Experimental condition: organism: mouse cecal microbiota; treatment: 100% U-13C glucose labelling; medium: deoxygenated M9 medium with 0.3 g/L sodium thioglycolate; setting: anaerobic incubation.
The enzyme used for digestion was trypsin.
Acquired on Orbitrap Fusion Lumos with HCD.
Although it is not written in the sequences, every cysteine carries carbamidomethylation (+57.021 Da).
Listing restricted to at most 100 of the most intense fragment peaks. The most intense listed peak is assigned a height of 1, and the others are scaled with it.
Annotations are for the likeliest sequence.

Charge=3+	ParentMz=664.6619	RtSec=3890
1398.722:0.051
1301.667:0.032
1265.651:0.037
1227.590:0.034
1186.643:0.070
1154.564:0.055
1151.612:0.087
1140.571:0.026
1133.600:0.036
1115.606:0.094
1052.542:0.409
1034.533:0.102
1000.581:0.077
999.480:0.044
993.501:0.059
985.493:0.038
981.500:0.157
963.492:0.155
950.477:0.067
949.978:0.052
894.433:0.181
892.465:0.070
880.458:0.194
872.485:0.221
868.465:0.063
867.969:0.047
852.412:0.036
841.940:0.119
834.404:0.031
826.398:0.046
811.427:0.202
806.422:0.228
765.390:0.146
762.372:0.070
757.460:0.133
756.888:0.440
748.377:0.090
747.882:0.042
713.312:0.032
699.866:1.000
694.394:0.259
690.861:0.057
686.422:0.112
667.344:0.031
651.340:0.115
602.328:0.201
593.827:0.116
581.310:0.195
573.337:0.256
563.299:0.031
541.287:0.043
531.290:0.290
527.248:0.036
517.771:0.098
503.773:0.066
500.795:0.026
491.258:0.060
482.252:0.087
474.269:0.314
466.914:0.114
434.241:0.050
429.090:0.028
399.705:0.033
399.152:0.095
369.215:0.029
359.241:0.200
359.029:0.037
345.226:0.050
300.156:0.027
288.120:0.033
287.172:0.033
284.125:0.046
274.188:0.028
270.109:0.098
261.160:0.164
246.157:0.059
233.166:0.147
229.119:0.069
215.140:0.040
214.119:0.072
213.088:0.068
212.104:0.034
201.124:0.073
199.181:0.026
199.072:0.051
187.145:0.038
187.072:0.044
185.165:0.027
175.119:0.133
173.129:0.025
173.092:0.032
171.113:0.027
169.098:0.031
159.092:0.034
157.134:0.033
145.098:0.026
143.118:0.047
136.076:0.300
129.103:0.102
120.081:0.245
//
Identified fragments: y1 175.119, y2 274.188, y3 345.226, y4 474.269, y5 531.290, y6 602.328, y7 765.390, y8 894.433, y9 993.501, y10 1140.571, b2 215.140, b9 852.412, b10 999.480, b12 1227.590, b9-H2O 834.404, a2 187.145, int. EAV 300.156, F immonium 120.081, Y immonium 136.076
Top candidate: LTTSGATGYFVEYAGEAVR (99%)
Molecular formula: C89H134N22O30 | Bond coverage: 11 of 18 | Precursor neutral mass: 1990.964 Da